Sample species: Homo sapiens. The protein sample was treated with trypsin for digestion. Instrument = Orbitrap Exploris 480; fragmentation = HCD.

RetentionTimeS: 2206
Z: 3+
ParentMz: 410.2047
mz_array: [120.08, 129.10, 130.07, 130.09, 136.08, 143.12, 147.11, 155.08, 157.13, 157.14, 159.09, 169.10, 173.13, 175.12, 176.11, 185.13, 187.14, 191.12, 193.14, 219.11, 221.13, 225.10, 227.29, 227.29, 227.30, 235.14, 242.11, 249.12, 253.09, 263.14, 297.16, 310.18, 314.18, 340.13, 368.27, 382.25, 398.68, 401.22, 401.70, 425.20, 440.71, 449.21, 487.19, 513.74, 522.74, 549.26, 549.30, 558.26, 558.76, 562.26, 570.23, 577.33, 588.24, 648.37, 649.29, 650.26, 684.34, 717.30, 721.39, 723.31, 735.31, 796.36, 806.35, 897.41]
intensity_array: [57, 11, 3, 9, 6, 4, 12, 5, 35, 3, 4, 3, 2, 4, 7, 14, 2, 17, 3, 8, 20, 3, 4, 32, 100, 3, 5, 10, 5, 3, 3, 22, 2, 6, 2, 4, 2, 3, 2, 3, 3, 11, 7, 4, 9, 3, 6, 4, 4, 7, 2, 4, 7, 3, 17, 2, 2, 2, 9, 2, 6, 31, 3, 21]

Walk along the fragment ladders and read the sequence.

Precursor m/z 410.2047 at 3+ works out to 1227.592 Da neutral mass.

The y ladder begins at 19.018 (water plus a proton) and is read from the C-terminus:
y1 147.11: +128.09 = K
y2 310.18: +163.07 = Y
y3 425.20: +115.02 = D
y4 562.26: +137.06 = H
y5 649.29: +87.03 = S
y6 796.36: +147.07 = F
y7 897.41: +101.05 = T
Whole peptide (MH+) minus the last y ion: 331.19 = unidentified residues

So far the sequence reads [331.19]TFSHDYK, with masses in place of the unread parts.

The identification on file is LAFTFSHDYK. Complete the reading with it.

331.19: LAF, 331.190 by calculation
The peptide's calculated mass is 1227.592 Da.

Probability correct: 0.99
Explained peaks: {"y1+ +K": 147.11, "y2+ +Y": 310.18, "y3+ +D": 425.20, "y4+ +H": 562.26, "y5+ +S": 649.29, "y6+ +F": 796.36, "y6++": 398.68, "y7+ +T": 897.41, "y7++": 449.21, "y8++ +F": 522.74, "y9++ +A": 558.26, "b2+ +LA": 185.13, "y1-H2O+": 129.10, "y1-NH3+": 130.09, "y8-H2O++": 513.74, "y9-H2O++": 549.26, "a2+": 157.13, "internal AF-CO": 191.12, "internal AF": 219.11, "internal FT-CO": 221.13, "internal SH": 225.10, "internal FT": 249.12, "internal HD": 253.09, "internal SHD": 340.13, "internal FSHD": 487.19, "immonium F": 120.08, "immonium Y": 136.08, "y9++ isotope": 558.76}